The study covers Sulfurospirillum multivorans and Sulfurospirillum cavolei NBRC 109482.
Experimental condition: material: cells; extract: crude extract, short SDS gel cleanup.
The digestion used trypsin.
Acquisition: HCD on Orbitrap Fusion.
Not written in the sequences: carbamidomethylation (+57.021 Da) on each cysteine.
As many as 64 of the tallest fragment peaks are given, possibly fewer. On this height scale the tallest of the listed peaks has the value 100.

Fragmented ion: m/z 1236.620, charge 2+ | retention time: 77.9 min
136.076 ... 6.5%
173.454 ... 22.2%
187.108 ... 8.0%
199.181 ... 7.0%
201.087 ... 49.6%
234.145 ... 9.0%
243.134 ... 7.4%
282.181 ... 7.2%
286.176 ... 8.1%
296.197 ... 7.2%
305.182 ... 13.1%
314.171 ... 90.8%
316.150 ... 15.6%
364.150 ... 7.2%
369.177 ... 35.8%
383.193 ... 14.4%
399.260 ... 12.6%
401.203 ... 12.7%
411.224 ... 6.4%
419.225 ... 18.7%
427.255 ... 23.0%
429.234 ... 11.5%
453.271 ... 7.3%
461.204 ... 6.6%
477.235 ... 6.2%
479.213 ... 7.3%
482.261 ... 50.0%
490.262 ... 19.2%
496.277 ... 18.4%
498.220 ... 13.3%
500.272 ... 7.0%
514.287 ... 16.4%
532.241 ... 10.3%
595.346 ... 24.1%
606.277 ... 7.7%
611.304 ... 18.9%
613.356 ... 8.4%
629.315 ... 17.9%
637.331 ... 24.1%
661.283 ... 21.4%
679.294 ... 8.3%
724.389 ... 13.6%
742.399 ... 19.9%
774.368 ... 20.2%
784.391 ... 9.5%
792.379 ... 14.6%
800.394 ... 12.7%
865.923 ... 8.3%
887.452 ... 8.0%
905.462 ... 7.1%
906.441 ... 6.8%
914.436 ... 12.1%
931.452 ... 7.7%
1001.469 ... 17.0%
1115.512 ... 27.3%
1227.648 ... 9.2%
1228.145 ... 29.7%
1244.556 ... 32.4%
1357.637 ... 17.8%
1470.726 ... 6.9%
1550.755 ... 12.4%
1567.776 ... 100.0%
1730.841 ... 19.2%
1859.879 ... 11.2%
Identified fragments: 234.145 is y(2) +SK; 305.182 is y(3) +A; 419.225 is y(4) +N; 490.262 is y(5) +A; 637.331 is y(6) +F; 800.394 is y(7) +Y; 914.436 is y(8) +N; 1001.469 is y(9) +S; 1115.512 is y(10) +N; 1244.556 is y(11) +E; 1357.637 is y(12) +L; 1470.726 is y(13) +L; 1567.776 is y(14) +P; 784.391 is y(14)^2; 1730.841 is y(15) +Y; 865.923 is y(15)^2; 1859.879 is y(16) +E; 201.087 is b(2) +AE; 314.171 is b(3) +I; 427.255 is b(4) +I; 514.287 is b(5) +S; 613.356 is b(6) +V; 742.399 is b(7) +E; 905.462 is b(8) +Y; 1550.755 is y(14)-NH3; 496.277 is b(5)-H2O; 595.346 is b(6)-H2O; 724.389 is b(7)-H2O; 887.452 is b(8)-H2O; 286.176 is a(3); 399.260 is a(4); 187.108 is internal-SV; 243.134 is internal-EI; 316.150 is internal-SVE; 429.234 is internal-ISVE; 453.271 is internal-PLLE; 479.213 is internal-SVEY; 136.076 is Y immonium
Ranked matches:
1. AEIISVEYPLLENSNYFANASK, firm, 99%
Elemental formula: C112H170N26O37; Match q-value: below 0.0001; From protein: O-acetylhomoserine aminocarboxypropyltransferase (SMUL_3094, A0AA86AR99); Position in protein: 296-317; Neutral mass: 2471.225 Da